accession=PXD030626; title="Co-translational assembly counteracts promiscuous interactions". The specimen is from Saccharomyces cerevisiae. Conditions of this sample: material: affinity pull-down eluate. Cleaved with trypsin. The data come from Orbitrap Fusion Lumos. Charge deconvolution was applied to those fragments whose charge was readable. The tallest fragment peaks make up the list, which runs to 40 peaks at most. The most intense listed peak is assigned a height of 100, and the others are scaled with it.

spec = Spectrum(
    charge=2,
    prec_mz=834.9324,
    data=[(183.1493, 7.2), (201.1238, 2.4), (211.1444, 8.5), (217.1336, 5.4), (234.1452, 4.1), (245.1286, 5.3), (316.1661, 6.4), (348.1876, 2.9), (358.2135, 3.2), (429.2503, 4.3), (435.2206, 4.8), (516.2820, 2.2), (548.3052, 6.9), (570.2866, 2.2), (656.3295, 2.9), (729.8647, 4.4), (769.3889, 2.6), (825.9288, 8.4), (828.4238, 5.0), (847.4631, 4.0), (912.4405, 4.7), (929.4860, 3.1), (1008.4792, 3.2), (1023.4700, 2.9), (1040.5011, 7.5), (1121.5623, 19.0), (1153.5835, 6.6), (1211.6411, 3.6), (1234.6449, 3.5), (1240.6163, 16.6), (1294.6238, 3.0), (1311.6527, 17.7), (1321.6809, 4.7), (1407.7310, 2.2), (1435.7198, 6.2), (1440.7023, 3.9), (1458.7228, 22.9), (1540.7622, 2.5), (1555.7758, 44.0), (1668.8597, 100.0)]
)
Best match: LPFASLQNLDISNSK, carrying a sodium ion in place of a proton (+21.982 Da) at an undetermined site
How sure: fairly high
Also possible: none
Protein match: Nucleoporin NUP159 (NUP159, P40477)
Location: 34-48
Fragment annotation: a2 = 183.1493; internal SL = 201.1238; b2 = 211.1444; internal PF-28 = 217.1336; y2 = 234.1452; internal PF = 245.1286; internal PFA = 316.1661; y3 = 348.1876; b3 = 358.2135; b4 = 429.2503; y4 = 435.2206; b5 = 516.2820; y5 = 548.3052; y12^2 = 656.3295; y13^2 = 729.8647; y14-18^2 = 769.3889; prec-18^2 = 825.9288; y8 = 912.4405; y9-17 = 1023.4700; y9 = 1040.5011; b10 = 1121.5623; y10 = 1153.5835; b11 = 1234.6449; y11 = 1240.6163; y12-17 = 1294.6238; y12 = 1311.6527; b12 = 1321.6809; a13 = 1407.7310; b13 = 1435.7198; y13-18 = 1440.7023; y13 = 1458.7228; y14 = 1555.7758; prec = 1668.8597